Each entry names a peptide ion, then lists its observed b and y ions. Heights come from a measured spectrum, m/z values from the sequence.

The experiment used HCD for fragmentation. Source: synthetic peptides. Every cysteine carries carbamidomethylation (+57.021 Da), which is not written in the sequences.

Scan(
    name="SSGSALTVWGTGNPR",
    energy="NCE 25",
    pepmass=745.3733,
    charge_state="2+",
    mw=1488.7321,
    peakList={
    175.07: (2, "b2+"),
    175.12: (2, "y1+"),
    232.09: (2, "b3+"),
    272.17: (18, "y2+"),
    319.12: (3, "b4+"),
    386.21: (4, "y3+"),
    390.16: (10, "b5+"),
    443.24: (10, "y4+"),
    503.25: (17, "b6+"),
    544.28: (10, "y5+"),
    550.80: (1, "y10++"),
    601.31: (48, "y6+"),
    604.29: (9, "b7+"),
    658.34: (1, "y13++"),
    703.36: (9, "b8+"),
    787.38: (100, "y7+"),
    886.45: (39, "y8+"),
    889.44: (6, "b9+"),
    946.46: (2, "b10+"),
    987.50: (65, "y9+"),
    1047.51: (2, "b11+"),
    1100.58: (23, "y10+"),
    1171.62: (6, "y11+"),
    1218.57: (2, "b13+"),
    1315.68: (2, "y13+")
}
)

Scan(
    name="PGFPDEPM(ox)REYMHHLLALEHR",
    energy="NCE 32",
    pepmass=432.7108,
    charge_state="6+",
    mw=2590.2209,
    peakList={
    155.08: (91, "b2+"),
    156.59: (9, "y2++"),
    175.12: (61, "y1+"),
    277.66: (11, "y4++"),
    302.15: (100, "b3+"),
    312.18: (80, "y2+"),
    313.17: (16, "y5++"),
    330.19: (9, "y8+++"),
    369.72: (10, "y6++"),
    399.20: (11, "b4+"),
    441.22: (65, "y3+"),
    494.79: (9, "y8++"),
    514.23: (62, "b5+"),
    554.30: (46, "y4+"),
    563.32: (6, "y9++"),
    617.98: (4, "y14+++"),
    625.34: (62, "y5+"),
    650.33: (4, "y15+++"),
    738.43: (32, "y6+"),
    851.51: (16, "y7+")
}
)

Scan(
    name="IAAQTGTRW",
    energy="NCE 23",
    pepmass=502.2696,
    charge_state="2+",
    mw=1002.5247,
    peakList={
    185.13: (71, "b2+"),
    205.10: (54, "y1+"),
    256.17: (22, "b3+"),
    361.20: (5, "y2+"),
    374.69: (9, "y6++"),
    384.22: (18, "b4+"),
    400.22: (11, "b8++"),
    410.21: (41, "y7++"),
    445.73: (12, "y8++"),
    462.25: (4, "y3+"),
    485.27: (12, "b5+"),
    519.27: (44, "y4+"),
    620.32: (78, "y5+"),
    748.37: (42, "y6+"),
    799.44: (22, "b8+"),
    819.41: (100, "y7+"),
    890.45: (49, "y8+")
}
)

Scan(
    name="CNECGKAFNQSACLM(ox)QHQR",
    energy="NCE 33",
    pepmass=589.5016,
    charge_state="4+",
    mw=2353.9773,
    peakList={
    175.12: (49, "y1+"),
    239.11: (10, "y5+++"),
    275.08: (20, "b2+"),
    303.18: (60, "y2+"),
    404.12: (60, "b3+"),
    414.71: (33, "y6++"),
    440.24: (62, "y3+"),
    494.73: (42, "y7++"),
    530.24: (46, "y8++"),
    568.30: (100, "y4+"),
    573.76: (93, "y9++"),
    597.95: (18, "y15+++"),
    621.18: (12, "b5+"),
    637.79: (11, "y10++"),
    694.31: (19, "y17+++"),
    715.33: (78, "y5+"),
    768.35: (17, "y12++"),
    803.86: (45, "y13++"),
    828.41: (18, "y6+"),
    988.45: (36, "y7+")
}
)

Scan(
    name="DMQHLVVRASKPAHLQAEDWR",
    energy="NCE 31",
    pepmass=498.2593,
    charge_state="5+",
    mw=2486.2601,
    peakList={
    175.12: (14, "y1+"),
    238.62: (2, "y3++"),
    247.07: (6, "b2+"),
    338.66: (1, "y5++"),
    361.20: (100, "y2+"),
    408.20: (2, "y10+++"),
    476.23: (37, "y3+"),
    512.19: (4, "b4+"),
    524.28: (12, "b14+++"),
    527.76: (2, "y8++"),
    555.63: (3, "y14+++"),
    561.98: (15, "b15+++"),
    588.65: (3, "y15+++"),
    604.66: (16, "b16+++"),
    605.27: (9, "y4+"),
    611.80: (5, "y10++"),
    621.67: (16, "y16+++"),
    628.34: (17, "b17+++"),
    633.34: (5, "b11++"),
    659.37: (8, "y17+++"),
    671.35: (5, "b18+++"),
    676.30: (17, "y5+"),
    705.05: (3, "y18+++"),
    804.36: (6, "y6+"),
    823.41: (2, "b7+"),
    917.45: (3, "y7+")
}
)

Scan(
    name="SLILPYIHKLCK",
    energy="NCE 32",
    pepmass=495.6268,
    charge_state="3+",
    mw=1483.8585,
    peakList={
    147.11: (7, "y1+"),
    201.12: (27, "b2+"),
    307.14: (7, "y2+"),
    314.21: (6, "b3+"),
    343.19: (2, "y5++"),
    399.74: (2, "y6++"),
    420.23: (5, "y3+"),
    481.27: (9, "y7++"),
    529.79: (100, "y8++"),
    548.32: (7, "y4+"),
    586.34: (23, "y9++"),
    642.88: (5, "y10++"),
    685.38: (17, "y5+"),
    798.47: (13, "y6+"),
    961.53: (8, "y7+"),
    1058.58: (18, "y8+")
}
)